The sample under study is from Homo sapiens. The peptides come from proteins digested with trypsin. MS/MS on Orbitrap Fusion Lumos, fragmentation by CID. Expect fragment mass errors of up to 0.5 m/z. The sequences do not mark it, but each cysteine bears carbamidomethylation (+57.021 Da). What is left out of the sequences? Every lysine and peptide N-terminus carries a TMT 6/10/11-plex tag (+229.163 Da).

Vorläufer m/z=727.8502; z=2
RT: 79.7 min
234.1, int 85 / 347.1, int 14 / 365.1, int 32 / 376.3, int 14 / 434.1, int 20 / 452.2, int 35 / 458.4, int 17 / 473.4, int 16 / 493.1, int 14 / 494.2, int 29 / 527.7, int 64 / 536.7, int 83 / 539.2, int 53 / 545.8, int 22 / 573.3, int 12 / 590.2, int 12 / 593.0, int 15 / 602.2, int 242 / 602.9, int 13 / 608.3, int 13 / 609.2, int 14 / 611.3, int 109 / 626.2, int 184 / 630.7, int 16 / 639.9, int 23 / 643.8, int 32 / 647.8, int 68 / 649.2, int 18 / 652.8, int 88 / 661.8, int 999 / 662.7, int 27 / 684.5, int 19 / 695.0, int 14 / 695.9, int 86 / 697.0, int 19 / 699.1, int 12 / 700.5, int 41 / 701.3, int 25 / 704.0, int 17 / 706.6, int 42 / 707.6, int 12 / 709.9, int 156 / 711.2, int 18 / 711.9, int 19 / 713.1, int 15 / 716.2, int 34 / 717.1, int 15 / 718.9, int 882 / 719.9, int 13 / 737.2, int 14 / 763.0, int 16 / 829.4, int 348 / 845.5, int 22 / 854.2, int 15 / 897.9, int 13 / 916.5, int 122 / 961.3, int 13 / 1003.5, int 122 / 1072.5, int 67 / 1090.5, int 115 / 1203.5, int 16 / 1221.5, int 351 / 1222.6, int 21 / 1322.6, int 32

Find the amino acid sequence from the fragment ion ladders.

A neutral mass of 1453.686 Da follows from the precursor at m/z 727.8502 with charge 2+.

Reading from the C-terminal end, the y series starts at water plus a proton (19.018):
y2 234.1: +215.1 = perhaps N + T, or Q + S (order unknown)
y3 365.1: +131.0 = M
y4 452.2: +87.1 = S
y5 539.2: +87.0 = S
y6 626.2: +87.0 = S
From the last y ion to the whole peptide (MH+): 828.5 = residues not identified by this step

b-ion ladder, read starting at the N-terminus, from a single proton (1.007):
b? 716.2: +715.2 = perhaps E + K(+229.16), after taking off the terminal +229.16 (order unknown)
b? 829.4: +113.2 = L/I
b? 916.5: +87.1 = S
b? 1003.5: +87.0 = S
b? 1090.5: +87.0 = S
b? 1221.5: +131.0 = M
b? 1322.6: +101.1 = T
Whole peptide (MH+, less water) minus the last b ion: 114.1 = N

Putting the steps together: [715.2 Da]LSSSMTN. This is not a full sequence. I and L are not distinguished.

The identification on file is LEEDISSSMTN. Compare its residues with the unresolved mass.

- (tmt)-LEED: calculated 715.359, observed 715.2
The whole peptide comes to 1453.681 Da, against 1453.686 measured.

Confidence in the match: 99%
Identified fragments: 718.9: precursor-18(2+) | 1221.5: b(9) | 829.4: b(5) | 626.2: y(6) | 1003.5: b(7) | 916.5: b(6) | 1090.5: b(8) | 234.1: y(2) | 1072.5: b(8)-18 | 539.2: y(5) | 452.2: y(4) | 716.2: b(4) | 365.1: y(3) | 1322.6: b(10) | 1222.6: b(9) iso1 | 434.1: y(4)-18 | 717.1: b(4) iso1